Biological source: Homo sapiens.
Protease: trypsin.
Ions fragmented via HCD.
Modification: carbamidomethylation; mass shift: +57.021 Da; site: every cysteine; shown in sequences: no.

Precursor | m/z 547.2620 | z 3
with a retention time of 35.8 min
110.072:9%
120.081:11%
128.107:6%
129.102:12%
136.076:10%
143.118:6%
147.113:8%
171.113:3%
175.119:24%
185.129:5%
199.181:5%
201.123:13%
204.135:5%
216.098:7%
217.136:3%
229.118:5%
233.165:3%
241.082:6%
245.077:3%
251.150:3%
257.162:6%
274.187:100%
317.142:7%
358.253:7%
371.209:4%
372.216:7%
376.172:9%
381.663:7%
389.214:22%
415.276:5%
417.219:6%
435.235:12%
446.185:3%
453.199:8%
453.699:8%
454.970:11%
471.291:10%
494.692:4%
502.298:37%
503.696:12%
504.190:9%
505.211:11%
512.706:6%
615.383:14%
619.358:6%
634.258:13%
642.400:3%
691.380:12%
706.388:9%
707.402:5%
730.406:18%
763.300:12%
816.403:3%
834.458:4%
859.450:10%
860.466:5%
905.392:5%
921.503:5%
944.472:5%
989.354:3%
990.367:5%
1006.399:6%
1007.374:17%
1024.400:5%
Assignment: QQHQEEEDILDVR as its M+1 isotope
Probability: 90%
Other possibilities: none in contention
PTMs: none
Monoisotopic mass: 1637.7645 Da
Share of listed intensity explained: 60%
Protein match: G patch domain-containing protein 4 (GPATCH4, Q5T3I0)
Protein positions: 383-395
Neutral mass: 1638.764 Da (M+1 peak)
Residues the ladder does not order: Q1-E6
Fragment matches:
y1 175.119
y2 274.187
y3 389.214
y4 502.298
y5 615.383
y6 730.406
y7 859.450
b8 1024.400
b8++ 512.706
y2-NH3 257.162
b3-H2O 376.172
b4-NH3 505.211
b5-NH3 634.258
b5-H2O++ 317.142
b6-NH3 763.300
b6-H2O++ 381.663
b7-H2O++ 446.185
b8-NH3 1007.374
b8-H2O++ 503.696
b8-NH3++ 504.190
internal DI-CO 201.123
internal DI 229.118
internal ED 245.077
imm. H 110.072